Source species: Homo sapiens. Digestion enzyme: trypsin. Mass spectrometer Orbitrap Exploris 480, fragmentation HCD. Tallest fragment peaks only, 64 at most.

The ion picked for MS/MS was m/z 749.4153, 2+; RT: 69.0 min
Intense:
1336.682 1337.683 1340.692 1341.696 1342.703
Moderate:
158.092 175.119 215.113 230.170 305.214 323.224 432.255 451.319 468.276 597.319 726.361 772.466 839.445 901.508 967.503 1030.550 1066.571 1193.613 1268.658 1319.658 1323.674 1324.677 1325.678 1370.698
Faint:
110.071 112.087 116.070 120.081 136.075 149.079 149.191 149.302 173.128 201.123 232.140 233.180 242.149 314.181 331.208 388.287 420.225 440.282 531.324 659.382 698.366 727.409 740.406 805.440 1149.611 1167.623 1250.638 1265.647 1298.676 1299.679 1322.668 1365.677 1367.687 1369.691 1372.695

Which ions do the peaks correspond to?
175.119 → y1
232.140 → y2
331.208 → y3
432.255 → y4
531.324 → y5
659.382 → y6
772.466 → y7
901.508 → y8
1030.550 → y9
468.276 → b1
597.319 → b2
726.361 → b3
839.445 → b4
967.503 → b5
1066.571 → b6
1167.623 → b7
158.092 → y1-NH3
215.113 → y2-NH3
314.181 → y3-NH3
1149.611 → b7-H2O
440.282 → a1
698.366 → a3
740.406 → parent-H2O++
112.087 → immonium R-NH3
136.075 → immonium Y
305.214 → intact tag

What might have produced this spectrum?
[+304.2071]-YEELQVTVGR
Posterior probability: 0.99

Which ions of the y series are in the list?
y1, y2, y3, y4, y5, y6, y7, y8 and y9.

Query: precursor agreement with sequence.
m/z calculated: 749.4153. Resulting error: +0.1 ppm.

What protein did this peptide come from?
Keratin, type II cytoskeletal 2 epidermal (KRT2, P35908), residues 375 to 384.